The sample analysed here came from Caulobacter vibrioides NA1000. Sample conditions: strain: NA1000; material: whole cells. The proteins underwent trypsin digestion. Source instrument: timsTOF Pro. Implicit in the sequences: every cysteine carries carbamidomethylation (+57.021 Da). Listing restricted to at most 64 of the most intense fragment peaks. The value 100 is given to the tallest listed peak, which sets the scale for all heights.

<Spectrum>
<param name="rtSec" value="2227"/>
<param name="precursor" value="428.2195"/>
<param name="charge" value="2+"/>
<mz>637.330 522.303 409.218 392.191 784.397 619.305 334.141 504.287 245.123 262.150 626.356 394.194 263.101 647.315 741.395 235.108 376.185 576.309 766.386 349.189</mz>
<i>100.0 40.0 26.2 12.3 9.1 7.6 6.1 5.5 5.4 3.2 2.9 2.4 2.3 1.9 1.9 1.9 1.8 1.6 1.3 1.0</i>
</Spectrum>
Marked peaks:
- internal FS, 235.108
- y(2)-NH3, 245.123
- y(2), 262.150
- internal FD, 263.101
- b(3), 334.141
- internal FDI, 376.185
- y(3)-NH3, 392.191
- y(3), 409.218
- y(4)-H2O, 504.287
- y(4), 522.303
- y(5), 637.330
- y(6)-H2O, 766.386
- y(6), 784.397
Candidate: AFDIFSR
Confidence: confident
Not ruled out: nothing close
Modified residues: none | Monoisotopic mass: 854.4287 Da | Precursor error: -4.9 ppm | Observed mass: 854.424 Da | Stretches of unproven order: S6-R7